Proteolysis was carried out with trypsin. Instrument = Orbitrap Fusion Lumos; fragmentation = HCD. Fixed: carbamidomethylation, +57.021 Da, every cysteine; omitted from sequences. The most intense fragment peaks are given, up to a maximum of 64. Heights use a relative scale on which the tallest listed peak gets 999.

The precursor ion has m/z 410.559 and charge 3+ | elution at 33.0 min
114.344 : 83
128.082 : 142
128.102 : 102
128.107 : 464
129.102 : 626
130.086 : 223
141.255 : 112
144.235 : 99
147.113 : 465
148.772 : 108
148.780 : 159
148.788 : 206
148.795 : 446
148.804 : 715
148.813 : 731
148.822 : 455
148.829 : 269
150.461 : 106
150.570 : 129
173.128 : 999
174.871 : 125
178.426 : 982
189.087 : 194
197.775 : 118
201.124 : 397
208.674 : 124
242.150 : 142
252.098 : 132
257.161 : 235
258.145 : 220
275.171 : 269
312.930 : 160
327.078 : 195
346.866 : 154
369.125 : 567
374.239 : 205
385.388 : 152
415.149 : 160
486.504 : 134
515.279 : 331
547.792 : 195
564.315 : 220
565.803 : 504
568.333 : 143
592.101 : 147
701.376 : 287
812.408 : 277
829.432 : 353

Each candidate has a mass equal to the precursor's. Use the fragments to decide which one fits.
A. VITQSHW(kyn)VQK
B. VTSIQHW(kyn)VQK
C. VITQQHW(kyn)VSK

Best fit: B

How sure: 90%
Ions assigned:
| m/z | ion |
|---|---|
| 129.102 | y1-H2O |
| 130.086 | y1-NH3 |
| 147.113 | y1 |
| 173.128 | a2 |
| 201.124 | b2 |
| 257.161 | y2-H2O |
| 258.145 | y2-NH3 |
| 275.171 | y2 |
| 374.239 | y3 |
| 515.279 | y8++ |
| 564.315 | y4 |
| 565.803 | y9++ |
| 701.376 | y5 |
| 812.408 | y6-NH3 |
| 829.432 | y6 |